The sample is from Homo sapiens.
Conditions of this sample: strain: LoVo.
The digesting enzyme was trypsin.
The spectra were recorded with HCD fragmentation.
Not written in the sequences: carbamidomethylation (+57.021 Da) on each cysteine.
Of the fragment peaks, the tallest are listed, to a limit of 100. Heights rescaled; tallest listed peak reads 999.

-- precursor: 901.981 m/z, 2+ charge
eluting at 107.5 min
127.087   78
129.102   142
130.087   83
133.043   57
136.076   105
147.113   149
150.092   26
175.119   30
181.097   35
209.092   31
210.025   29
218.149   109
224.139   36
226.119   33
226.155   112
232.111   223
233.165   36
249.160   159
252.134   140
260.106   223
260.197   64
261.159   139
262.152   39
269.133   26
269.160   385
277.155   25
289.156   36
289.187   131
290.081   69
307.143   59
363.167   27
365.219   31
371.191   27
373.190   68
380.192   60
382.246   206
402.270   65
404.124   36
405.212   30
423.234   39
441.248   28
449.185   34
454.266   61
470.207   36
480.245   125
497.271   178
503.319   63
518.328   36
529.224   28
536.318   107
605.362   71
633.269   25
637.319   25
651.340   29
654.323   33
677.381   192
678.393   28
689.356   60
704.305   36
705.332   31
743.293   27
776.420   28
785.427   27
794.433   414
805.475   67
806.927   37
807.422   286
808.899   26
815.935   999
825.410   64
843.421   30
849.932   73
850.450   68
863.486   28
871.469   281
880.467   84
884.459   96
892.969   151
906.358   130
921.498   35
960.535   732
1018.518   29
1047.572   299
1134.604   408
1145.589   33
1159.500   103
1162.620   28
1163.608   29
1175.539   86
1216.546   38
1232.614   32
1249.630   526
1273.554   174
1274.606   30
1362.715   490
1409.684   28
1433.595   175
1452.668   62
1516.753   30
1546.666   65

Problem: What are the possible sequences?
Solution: [Carbamyl]-ATPKLDSSPSVSSTLAAK [good, 90%]; alternatively ATPK[Carbamyl]LDSSPSVSSTLAAK [speculative, 5%]

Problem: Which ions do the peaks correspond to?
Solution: 147.113 y1, 218.149 y2, 289.187 y3, 402.270 y4, 503.319 y5, 677.381 y7, 863.486 y9, 960.535 y10, 1047.572 y11, 1134.604 y12, 1249.630 y13, 1362.715 y14, 794.433 y16^2, 441.248 b4, 843.421 b8, 129.102 y1-18, 130.087 y1-17, 1232.614 y13-17, 785.427 y16-18^2, 423.234 b4-18, 536.318 b5-18, 651.340 b6-18, 825.410 b8-18, 892.969 parent-18^2, 371.191 int(SPSV), 454.266 int(PKLD)

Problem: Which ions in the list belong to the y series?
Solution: y1, y2, y3, y4, y5, y7, y9, y10, y11, y12, y13, y14 and y16.